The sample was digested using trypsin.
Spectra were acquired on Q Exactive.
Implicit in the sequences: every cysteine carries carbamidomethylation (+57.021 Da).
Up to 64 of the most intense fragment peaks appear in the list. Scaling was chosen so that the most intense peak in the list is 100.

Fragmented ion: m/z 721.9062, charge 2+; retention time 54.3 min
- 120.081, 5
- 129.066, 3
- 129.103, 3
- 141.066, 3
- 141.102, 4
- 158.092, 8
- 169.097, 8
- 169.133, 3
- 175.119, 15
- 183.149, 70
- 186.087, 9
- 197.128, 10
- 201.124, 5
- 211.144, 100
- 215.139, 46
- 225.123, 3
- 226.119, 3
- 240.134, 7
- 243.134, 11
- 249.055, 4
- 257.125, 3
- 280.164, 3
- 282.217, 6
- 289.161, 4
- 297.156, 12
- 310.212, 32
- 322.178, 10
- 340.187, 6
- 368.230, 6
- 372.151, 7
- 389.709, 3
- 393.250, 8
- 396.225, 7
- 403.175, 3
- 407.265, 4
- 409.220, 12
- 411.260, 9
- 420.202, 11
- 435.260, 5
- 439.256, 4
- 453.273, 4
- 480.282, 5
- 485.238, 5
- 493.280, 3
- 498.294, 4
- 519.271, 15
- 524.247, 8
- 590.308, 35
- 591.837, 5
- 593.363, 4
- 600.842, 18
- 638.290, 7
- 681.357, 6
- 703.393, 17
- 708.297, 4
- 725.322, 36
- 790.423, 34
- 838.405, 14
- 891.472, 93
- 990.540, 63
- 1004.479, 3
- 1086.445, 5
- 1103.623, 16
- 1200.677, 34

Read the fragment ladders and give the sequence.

With m/z 721.9062 and charge 2+, the precursor has a neutral mass of 1441.798 Da.

Reading the y ions from the C-terminus, with water plus a proton (19.018) as the start:
y1 175.119: +156.101 = R
y2 289.161: +114.042 = N
y3 420.202: +131.041 = M
y4 519.271: +99.069 = V
y5 590.308: +71.037 = A
y6 703.393: +113.085 = L/I
y7 790.423: +87.030 = S
y8 891.472: +101.049 = T
y9 990.540: +99.068 = V
y10 1103.623: +113.083 = L/I
y11 1200.677: +97.054 = P
Last y ion to MH+: 242.13 = a gap that could be E + L/I, or K + N

b series, N-terminal end first, starting from the mass of a proton (1.007):
b2 243.134: +242.127 = a gap that could be E + L/I, or K + N
b3 340.187: +97.053 = P
b4 453.273: +113.086 = L/I

Combined: (242.127 Da)PLVTSLAVMNR. These steps give only the mass of each gap. L stands for leucine or isoleucine, which have the same mass.

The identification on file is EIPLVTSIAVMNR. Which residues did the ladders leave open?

242.127 = EI (calculated 242.127)
Its calculated mass is 1441.796 Da, and the precursor gives 1441.798.

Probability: 0.99
Matched peaks: 158.092 (y_1-NH3); 175.119 (y_1); 183.149 (internal IP-CO); 201.124 (internal VT); 211.144 (internal IP); 215.139 (a_2); 225.123 (b_2-H2O); 243.134 (b_2); 289.161 (y_2); 310.212 (internal PLV); 322.178 (b_3-H2O); 340.187 (b_3); 403.175 (y_3-NH3); 411.260 (internal PLVT); 420.202 (y_3); 435.260 (b_4-H2O); 453.273 (b_4); 498.294 (internal PLVTS); 519.271 (y_4); 590.308 (y_5); 591.837 (y_11-H2O^2); 600.842 (y_11^2); 703.393 (y_6); 790.423 (y_7); 891.472 (y_8); 990.540 (y_9); 1103.623 (y_10); 1200.677 (y_11)